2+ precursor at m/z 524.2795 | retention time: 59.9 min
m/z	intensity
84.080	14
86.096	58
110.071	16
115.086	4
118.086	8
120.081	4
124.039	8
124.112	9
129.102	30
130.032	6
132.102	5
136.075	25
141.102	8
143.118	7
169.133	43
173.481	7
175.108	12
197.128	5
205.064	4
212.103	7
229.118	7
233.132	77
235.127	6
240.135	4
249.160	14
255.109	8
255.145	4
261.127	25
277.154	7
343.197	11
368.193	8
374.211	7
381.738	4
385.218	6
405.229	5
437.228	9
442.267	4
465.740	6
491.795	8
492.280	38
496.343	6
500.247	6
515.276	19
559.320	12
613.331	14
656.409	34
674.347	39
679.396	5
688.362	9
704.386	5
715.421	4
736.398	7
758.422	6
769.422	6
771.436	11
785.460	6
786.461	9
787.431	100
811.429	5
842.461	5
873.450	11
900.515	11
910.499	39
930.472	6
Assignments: imm(L/I) 86.096, y_1 118.086, y_2 175.108, b_2-CH4SO 197.128, internal ID 229.118, a_2 233.132, b_2 261.127, b_3 374.211, y_7-H2O^2+ 385.218, b_7^2+ 437.228, b_8^2+ 465.740, prec-CH4SO^2+ 492.280, internal DRLD 500.247, prec-H2O^2+ 515.276, y_5 559.320, y_6 674.347, b_6 758.422, y_7-H2O 769.422, y_7 787.431, b_7 873.450, y_8 900.515, b_8 930.472
Call: M[Oxidation]IIDRLDGV [0.99]
Modifications: oxidation on M1; Molecular formula: C44H78N12O15S; Calculated monoisotopic mass: 1046.5430 Da; Mass error: +1.4 ppm; Intensity explained: 52%; Backbone bonds with an ion: 7 of 8; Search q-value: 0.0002

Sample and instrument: Organism of origin: Homo sapiens. These are peptides measured without any protease digest. How were the spectra acquired? On Orbitrap Fusion, using HCD.